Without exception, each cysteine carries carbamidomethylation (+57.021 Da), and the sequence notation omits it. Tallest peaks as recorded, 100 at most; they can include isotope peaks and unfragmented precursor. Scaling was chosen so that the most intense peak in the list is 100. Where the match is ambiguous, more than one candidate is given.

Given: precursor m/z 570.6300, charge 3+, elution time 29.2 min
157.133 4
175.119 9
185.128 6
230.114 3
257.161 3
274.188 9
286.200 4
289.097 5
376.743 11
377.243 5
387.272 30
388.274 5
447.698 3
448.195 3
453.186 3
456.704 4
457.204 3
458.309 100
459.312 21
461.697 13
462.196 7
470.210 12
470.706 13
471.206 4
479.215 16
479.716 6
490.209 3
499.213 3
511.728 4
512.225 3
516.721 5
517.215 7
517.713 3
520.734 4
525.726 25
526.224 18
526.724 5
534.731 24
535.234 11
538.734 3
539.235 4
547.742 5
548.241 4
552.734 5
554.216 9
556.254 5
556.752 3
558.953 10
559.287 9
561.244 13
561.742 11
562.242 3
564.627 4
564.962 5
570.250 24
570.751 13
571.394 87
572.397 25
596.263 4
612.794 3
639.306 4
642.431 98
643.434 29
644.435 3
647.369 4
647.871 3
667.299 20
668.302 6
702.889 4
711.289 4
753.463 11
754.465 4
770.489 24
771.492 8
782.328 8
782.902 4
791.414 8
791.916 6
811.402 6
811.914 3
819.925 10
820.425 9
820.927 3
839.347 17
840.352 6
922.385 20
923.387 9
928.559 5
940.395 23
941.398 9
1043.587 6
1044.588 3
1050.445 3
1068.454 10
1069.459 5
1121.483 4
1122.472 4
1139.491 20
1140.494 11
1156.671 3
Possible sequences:
  AGCQHLN[+0.9840]GTQALALVR	confident, 99%
Modified residues: deamidation on N7 | Precursor error: +0.2 ppm | Matched intensity: 72% | Bond coverage: 15 of 15 | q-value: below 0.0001 | From protein: Putative transcriptional regulator YvhJ (yvhJ, A0A0D8FXJ1) | Position in protein: 218-233 | Organism: Ferrimicrobium acidiphilum | Observed mass: 1708.868 Da | Order taken from the database: none
Fragment assignments: 157.133 [int. AL-CO] | 175.119 [y1] | 185.128 [int. AL] | 230.114 [int. TQ] | 257.161 [y2-NH3] | 274.188 [y2] | 286.200 [y5++] | 289.097 [b3] | 387.272 [y3] | 388.274 [y3 13C] | 458.309 [y4] | 459.312 [y4 13C] | 461.697 [b9-H2O++] | 462.196 [b9-H2O++ 13C] | 470.706 [b9++] | 471.206 [b9++ 13C] | 525.726 [b10-H2O++] | 526.224 [b10-H2O++ 13C] | 526.724 [b10-H2O++ 13C2] | 534.731 [b10++] | 535.234 [b10++ 13C] | 554.216 [b5] | 561.244 [b11-H2O++] | 561.742 [b11-H2O++ 13C] | 562.242 [b11-H2O++ 13C2] | 564.627 [p-H2O+++] | 564.962 [p-H2O+++ 13C] | 639.306 [a6] | 642.431 [y6] | 643.434 [y6 13C] | 644.435 [y6 13C2] | 647.369 [y12++] | 647.871 [y12++ 13C] | 667.299 [b6] | 668.302 [b6 13C] | 702.889 [y13-NH3++] | 753.463 [y7-NH3] | 754.465 [y7-NH3 13C] | 770.489 [y7] | 771.492 [y7 13C] | 782.328 [b7] | 782.902 [y14-NH3++] | 791.414 [y14++] | 791.916 [y14++ 13C] | 819.925 [y15++] | 820.425 [y15++ 13C] | 820.927 [y15++ 13C2] | 839.347 [b8] | 840.352 [b8 13C] | 922.385 [b9-H2O] | 923.387 [b9-H2O 13C] | 928.559 [y9] | 940.395 [b9] | 941.398 [b9 13C] | 1043.587 [y10] | 1044.588 [y10 13C] | 1050.445 [b10-H2O] | 1068.454 [b10] | 1069.459 [b10 13C] | 1121.483 [b11-H2O] | 1122.472 [b11-NH3] | 1139.491 [b11] | 1140.494 [b11 13C] | 1156.671 [y11]

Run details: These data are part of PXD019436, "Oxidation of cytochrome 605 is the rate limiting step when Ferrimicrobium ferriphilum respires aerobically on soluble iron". The specimen is from Ferrimicrobium acidiphilum DSM 19497. Sample conditions: strain: DSM 19497; material: cells. Peptides were generated by digestion with trypsin. Precursors were fragmented using HCD; instrument: Orbitrap Fusion.